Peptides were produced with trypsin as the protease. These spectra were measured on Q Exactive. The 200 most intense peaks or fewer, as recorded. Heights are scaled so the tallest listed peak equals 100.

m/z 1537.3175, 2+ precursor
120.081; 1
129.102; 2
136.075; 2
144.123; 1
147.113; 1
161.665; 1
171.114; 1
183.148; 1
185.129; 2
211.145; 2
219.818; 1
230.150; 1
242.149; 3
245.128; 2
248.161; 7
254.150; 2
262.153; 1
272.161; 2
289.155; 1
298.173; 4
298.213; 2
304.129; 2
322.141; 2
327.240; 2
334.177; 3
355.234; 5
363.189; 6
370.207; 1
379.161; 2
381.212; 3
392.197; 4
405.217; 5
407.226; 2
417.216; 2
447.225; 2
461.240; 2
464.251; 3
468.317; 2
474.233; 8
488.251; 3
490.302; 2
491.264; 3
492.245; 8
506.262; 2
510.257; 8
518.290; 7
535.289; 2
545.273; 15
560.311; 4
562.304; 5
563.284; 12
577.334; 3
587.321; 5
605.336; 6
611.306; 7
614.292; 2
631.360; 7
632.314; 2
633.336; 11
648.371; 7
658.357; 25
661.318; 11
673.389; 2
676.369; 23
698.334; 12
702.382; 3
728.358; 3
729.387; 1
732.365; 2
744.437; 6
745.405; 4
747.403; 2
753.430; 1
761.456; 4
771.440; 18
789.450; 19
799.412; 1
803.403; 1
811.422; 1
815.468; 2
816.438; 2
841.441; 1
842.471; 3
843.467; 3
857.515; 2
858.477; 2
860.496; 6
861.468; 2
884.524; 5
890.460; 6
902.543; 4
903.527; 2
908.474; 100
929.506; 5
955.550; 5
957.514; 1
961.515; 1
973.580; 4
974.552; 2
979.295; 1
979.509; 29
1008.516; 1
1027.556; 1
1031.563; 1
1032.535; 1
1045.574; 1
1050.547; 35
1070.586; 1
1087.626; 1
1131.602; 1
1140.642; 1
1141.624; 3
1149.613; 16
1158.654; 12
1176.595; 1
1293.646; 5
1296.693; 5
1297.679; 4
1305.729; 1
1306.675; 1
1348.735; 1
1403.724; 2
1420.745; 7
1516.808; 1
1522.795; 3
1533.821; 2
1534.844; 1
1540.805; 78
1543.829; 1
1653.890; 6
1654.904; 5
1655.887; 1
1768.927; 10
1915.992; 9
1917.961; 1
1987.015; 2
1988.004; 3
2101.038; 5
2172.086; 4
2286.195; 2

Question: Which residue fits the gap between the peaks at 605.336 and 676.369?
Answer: Gap: 71.033 | Match: alanine (A) | Residue mass: 71.037

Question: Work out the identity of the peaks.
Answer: 147.113 y1 +K, 248.161 y2 +T, 363.189 y3 +D, 510.257 y4 +F, 611.306 y5 +T, 698.334 y6 +S, 811.422 y7 +L, 908.474 y8 +P, 979.509 y9 +A, 1050.547 y10 +A, 1149.613 y11 +V, 1296.693 y12 +F, 1540.805 y14 +PF, 1653.890 y15 +I, 1768.927 y16 +D, 1915.992 y17 +F, 1987.015 y18 +A, 2101.038 y19 +N, 2172.086 y20 +A, 171.114 b2 +IG, 272.161 b3 +T, 492.245 b5 +YG, 605.336 b6 +L, 676.369 b7 +A, 789.450 b8 +I, 902.543 b9 +L, 973.580 b10 +A, 1087.626 b11 +N, 1158.654 b12 +A, 1305.729 b13 +F, 1420.745 b14 +D, 1533.821 b15 +I, 129.102 y1-H2O, 230.150 y2-H2O, 890.460 y8-H2O, 961.515 y9-H2O, 1032.535 y10-H2O, 1131.602 y11-H2O, 1522.795 y14-H2O, 254.150 b3-H2O, 417.216 b4-H2O, 474.233 b5-H2O, 587.321 b6-H2O, 658.357 b7-H2O, 771.440 b8-H2O, 884.524 b9-H2O, 955.550 b10-H2O, 1070.586 b11-NH3, 1140.642 b12-H2O, 1141.624 b12-NH3, 1403.724 b14-NH3, 1516.808 b15-NH3, 464.251 a5, 577.334 a6, 648.371 a7, 761.456 a8, 183.148 internal IP-CO, 185.129 internal LA, 211.145 internal IP, 242.149 internal GLA, 245.128 internal PF, 298.213 internal LAI, 304.129 internal GTY-H2O, 322.141 internal GTY, 334.177 internal YGL, 355.234 internal GLAI, 370.207 internal LANA, 379.161 internal GTYG, 392.197 internal PFF, 405.217 internal YGLA, 447.225 internal AFDI, 491.264 internal PFFV, 562.304 internal PFFVA, 633.336 internal PFFVAA, 661.318 internal PLSTFD, 120.081 immonium F, 136.075 immonium Y, 1654.904 y15 13C, 1988.004 y18 13C

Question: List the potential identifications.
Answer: IGTYGLAILANAFDIPFFVAAPLSTFDTK
P(correct): 99%
Also possible: none in contention

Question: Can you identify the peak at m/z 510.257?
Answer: It is y4 at m/z 510.257: the last 4 residues (FDTK), charge 1+.

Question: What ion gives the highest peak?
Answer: For m/z 908.474, the assignment is y8: the last 8 residues (PLSTFDTK), charge 1+.

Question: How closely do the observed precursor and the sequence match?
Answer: -0.2 ppm, based on a calculated m/z of 1537.3179.

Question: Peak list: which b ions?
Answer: b2, b3, b5, b6, b7, b8, b9, b10, b11, b12, b13, b14 and b15.